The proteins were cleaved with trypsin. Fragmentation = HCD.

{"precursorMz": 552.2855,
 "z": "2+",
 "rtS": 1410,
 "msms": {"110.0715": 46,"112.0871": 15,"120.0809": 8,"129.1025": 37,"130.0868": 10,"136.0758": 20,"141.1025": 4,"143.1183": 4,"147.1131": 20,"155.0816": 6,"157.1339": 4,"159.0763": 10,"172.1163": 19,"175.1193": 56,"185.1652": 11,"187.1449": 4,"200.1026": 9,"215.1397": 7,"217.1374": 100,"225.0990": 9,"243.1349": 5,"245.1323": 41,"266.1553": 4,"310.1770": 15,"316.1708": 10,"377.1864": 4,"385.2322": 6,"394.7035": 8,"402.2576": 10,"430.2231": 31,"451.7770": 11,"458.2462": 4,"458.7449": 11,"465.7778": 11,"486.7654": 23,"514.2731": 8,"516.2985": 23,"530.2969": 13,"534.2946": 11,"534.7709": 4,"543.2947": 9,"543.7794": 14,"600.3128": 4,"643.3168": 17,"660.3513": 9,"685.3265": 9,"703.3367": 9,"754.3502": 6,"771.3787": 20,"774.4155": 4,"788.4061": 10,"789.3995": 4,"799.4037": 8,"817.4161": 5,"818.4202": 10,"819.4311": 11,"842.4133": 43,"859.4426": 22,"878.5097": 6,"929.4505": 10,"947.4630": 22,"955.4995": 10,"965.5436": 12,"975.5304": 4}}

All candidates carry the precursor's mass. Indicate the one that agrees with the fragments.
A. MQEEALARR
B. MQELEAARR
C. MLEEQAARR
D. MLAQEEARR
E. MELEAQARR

Answer: D
The counts of b and y ions that match are 4 for A, 4 for B, 7 for C, 12 for D and 4 for E.

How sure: 99%
Peaks accounted for: 112.0871 is immonium R-NH3 | 175.1193 is y1 | 200.1026 is internal AQ | 217.1374 is a2 | 245.1323 is b2 | 266.1553 is y4²⁺ | 316.1708 is b3 | 385.2322 is y3-NH3 | 394.7035 is y6²⁺ | 402.2576 is y3 | 430.2231 is y7²⁺ | 486.7654 is y8²⁺ | 514.2731 is y4-NH3 | 543.7794 is prec-NH3²⁺ | 643.3168 is y5-NH3 | 660.3513 is y5 | 771.3787 is y6-NH3 | 788.4061 is y6 | 842.4133 is y7-NH3 | 859.4426 is y7 | 929.4505 is b8 | 955.4995 is y8-NH3